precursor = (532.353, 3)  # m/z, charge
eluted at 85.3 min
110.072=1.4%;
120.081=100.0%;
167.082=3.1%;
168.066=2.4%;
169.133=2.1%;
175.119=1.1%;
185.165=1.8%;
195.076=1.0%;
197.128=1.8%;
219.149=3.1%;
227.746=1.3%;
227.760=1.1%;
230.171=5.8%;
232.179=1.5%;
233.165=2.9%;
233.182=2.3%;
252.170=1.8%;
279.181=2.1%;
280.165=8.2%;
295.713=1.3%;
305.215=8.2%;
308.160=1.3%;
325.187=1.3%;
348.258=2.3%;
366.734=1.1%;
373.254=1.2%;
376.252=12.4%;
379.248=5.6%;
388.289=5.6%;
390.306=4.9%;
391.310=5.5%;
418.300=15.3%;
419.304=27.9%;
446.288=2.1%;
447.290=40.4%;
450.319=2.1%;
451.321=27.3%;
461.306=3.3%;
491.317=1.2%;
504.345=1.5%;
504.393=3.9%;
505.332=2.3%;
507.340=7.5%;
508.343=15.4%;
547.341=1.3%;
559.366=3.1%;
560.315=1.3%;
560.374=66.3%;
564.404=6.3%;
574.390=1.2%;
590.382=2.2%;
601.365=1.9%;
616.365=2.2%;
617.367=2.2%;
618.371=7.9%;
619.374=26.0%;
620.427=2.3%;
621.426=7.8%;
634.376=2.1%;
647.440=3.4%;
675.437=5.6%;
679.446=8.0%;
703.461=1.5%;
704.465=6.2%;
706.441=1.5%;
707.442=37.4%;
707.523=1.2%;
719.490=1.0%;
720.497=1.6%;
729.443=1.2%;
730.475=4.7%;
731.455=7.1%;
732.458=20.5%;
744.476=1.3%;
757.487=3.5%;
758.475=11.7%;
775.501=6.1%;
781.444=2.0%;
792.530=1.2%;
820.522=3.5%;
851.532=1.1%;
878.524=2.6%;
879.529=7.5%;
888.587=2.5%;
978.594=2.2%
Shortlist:
  [+304.2071]-VRFLQT[-18.0106]IK[+304.2071] (0.90)
Molecular formula: C63[13C]14H129N15[15N]4O16
Monoisotopic mass: 1594.0216 Da
Backbone bonds with an ion: 6 of 7
Protein match: Programmed cell death protein 10 (PDCD10, Q9BUL8)
What each peak is: [(120.081, "imm(F)"), (169.133, "internal T[-18.0106]I-CO"), (197.128, "internal T[-18.0106]I"), (305.215, "cleaved tag"), (325.187, "internal LQT[-18.0106]"), (379.248, "y4-H2O++"), (451.321, "y1+"), (560.374, "b2+"), (564.404, "y2+"), (647.440, "y3+"), (679.446, "a3+"), (707.442, "b3+"), (757.487, "y4-H2O+"), (758.475, "y4-NH3+"), (775.501, "y4+"), (820.522, "b4+"), (888.587, "y5+")]

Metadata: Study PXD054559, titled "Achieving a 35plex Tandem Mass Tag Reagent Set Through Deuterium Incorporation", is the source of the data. The sample comes from Homo sapiens. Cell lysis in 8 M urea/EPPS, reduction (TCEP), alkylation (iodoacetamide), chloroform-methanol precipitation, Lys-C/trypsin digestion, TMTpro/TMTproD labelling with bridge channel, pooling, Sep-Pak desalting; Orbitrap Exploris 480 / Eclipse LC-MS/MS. Sample conditions: material: cells. Protease used: trypsin. Fragment ions were generated by HCD.